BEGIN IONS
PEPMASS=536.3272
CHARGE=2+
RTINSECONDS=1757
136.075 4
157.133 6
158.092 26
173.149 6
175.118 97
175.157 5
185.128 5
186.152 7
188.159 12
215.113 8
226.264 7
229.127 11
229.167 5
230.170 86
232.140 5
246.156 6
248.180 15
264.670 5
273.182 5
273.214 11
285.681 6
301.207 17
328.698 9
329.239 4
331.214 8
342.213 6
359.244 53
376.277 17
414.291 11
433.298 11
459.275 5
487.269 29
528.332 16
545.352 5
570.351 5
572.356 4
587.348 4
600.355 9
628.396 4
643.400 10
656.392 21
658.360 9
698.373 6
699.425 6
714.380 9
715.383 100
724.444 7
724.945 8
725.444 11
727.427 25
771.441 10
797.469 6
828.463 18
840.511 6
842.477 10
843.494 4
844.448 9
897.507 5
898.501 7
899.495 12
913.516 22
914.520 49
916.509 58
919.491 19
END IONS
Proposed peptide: [+229.1629]-ALNQALGR, very strong, 99%
Calculated mass: 1070.6399 Da | Error: -0.1 ppm | Intensity explained: 35% | Backbone bonds with an ion: 7 of 7 | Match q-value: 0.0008 | Protein match: Fanconi anemia group J protein (BRIP1, Q9BX63) | Protein positions: 824-831 | Species: Homo sapiens | Neutral mass: 1070.640 Da | Residues whose order the peaks leave open: none
Peak assignments:
mz,ion
175.118,y1
230.170,whole tag
158.092,y1-NH3
727.427,b5
656.392,b4
301.207,b1
528.332,b3
414.291,b2
273.214,a1
771.441,y7
658.360,y6
215.113,y2-NH3
840.511,b6
232.140,y2
628.396,a4

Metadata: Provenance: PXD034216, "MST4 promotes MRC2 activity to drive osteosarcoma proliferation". Origin (species): Homo sapiens. Sample conditions: strain: SaOS-2; material: osteosarcoma cells; tmt mix: MST4 overexpression and empty vector control, three replicates each. Peptides were generated by digestion with trypsin. MS/MS on Orbitrap Fusion, fragmentation by HCD.